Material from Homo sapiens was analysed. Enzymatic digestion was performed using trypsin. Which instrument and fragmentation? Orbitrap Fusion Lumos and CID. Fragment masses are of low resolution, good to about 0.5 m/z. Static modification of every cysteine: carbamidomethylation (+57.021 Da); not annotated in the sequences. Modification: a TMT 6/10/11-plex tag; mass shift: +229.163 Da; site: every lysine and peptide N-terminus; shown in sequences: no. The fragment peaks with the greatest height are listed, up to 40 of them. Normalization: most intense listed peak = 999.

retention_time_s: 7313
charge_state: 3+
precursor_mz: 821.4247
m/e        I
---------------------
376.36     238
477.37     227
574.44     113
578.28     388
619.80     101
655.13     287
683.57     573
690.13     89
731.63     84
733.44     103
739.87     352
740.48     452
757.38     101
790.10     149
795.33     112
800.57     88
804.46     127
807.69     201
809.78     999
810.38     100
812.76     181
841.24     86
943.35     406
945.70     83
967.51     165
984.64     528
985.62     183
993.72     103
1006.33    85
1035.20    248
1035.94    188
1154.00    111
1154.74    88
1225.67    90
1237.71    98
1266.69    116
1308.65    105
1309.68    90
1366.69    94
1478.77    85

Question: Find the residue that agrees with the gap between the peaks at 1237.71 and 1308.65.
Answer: The gap amounts to 70.94; the matching residue is alanine (A) at residue mass 71.04.

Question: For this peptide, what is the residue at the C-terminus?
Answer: It is lysine (K).

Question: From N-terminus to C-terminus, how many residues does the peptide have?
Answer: Residues: 18.

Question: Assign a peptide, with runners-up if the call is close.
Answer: DFLQGSSCIAGIYNETTK (confidence 99%)

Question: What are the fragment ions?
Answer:
683.57 b11 2+
984.64 y6
943.35 b15 2+
578.28 y3
739.87 b12 2+
655.13 b10 2+
1035.20 b17-H2O 2+
376.36 y1
477.37 y2
985.62 y6 isotope
967.51 y6-NH3
804.46 y5-NH3
1308.65 b10
733.44 b4
993.72 b16 2+
619.80 b9 2+
1237.71 b9
1309.68 b10 isotope
1225.67 y9
1154.74 y8
1478.77 b12

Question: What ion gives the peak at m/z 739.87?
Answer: The ion b12 2+ accounts for m/z 739.87: the first 12 residues (DFLQGSSCIAGI), charge 2+.